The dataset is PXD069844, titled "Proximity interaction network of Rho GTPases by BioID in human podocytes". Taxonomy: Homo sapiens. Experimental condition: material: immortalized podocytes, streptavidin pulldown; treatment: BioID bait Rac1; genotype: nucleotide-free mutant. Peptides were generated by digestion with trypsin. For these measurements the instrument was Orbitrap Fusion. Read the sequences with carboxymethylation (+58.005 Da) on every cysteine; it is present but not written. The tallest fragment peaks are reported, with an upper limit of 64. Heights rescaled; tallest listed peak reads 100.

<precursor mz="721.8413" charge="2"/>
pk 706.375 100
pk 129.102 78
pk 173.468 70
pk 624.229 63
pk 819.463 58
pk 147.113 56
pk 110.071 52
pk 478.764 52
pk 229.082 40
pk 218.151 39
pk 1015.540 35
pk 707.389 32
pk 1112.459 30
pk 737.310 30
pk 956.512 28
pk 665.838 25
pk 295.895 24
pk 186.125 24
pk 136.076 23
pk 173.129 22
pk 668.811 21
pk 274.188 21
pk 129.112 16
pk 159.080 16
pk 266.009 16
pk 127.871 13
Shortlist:
1. (fo)-AEEEHLSSSGGLAK: 85%
2. something unlisted: 15%
Calculated monoisotopic mass: 1441.6685 Da
Explained intensity: 63%
Backbone bonds with an ion: 7 of 13
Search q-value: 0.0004
Protein match: Rho GTPase-activating protein 29 (ARHGAP29, Q52LW3)
Residues: 349-362
Precursor neutral mass: 1441.668 Da
Residues the ladder does not order: A1-E2, S7-G11
Assignments: imm H (110.071), y1-H2O (129.102), y1 (147.113), y2 (218.151), b2 (229.082), y10^2 (478.764), b5 (624.229), y8 (706.375), b6 (737.310), y9 (819.463), y10 (956.512), b11 (1112.459)